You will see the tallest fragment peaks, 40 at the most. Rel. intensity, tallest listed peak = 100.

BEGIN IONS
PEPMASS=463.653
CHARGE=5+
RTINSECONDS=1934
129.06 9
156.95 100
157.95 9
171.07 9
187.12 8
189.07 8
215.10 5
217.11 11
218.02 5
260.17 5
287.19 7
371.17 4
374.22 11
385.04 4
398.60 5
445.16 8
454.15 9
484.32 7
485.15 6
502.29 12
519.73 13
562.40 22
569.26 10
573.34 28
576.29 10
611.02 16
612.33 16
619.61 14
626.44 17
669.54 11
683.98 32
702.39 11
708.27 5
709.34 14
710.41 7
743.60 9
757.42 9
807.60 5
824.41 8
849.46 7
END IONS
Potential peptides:
1. VDVRPATRQNLSQFEAQARK (good)
PTMs: none
Molecular formula: C98H164N34O31
Calculated mass: 2313.2302 Da
Intensity explained: 25%
Backbone bonds with an ion: 8 of 19
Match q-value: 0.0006
Organism: Mus musculus
Observed mass: 2313.229 Da
Residues whose order the peaks leave open: V1-D2, V3-N10, L11-S12, A18-K20
Peak annotations:
573.34 y5
502.29 y4
669.54 b12 2+
374.22 y3
702.39 y6
569.26 b10 2+
129.06 y1-H2O
187.12 a2
484.32 y4-H2O
849.46 y7
287.19 y5 2+
215.10 b2

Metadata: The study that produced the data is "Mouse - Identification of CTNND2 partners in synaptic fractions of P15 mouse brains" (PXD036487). Origin (species): Mus musculus. Experimental condition: strain: Swiss; material: brain synaptic membrane fraction; time: postnatal day 15. The protein sample was treated with trypsin for digestion. The spectra come from Orbitrap Fusion, and fragmentation was by HCD. Fragment m/z values are accurate only to about 0.5.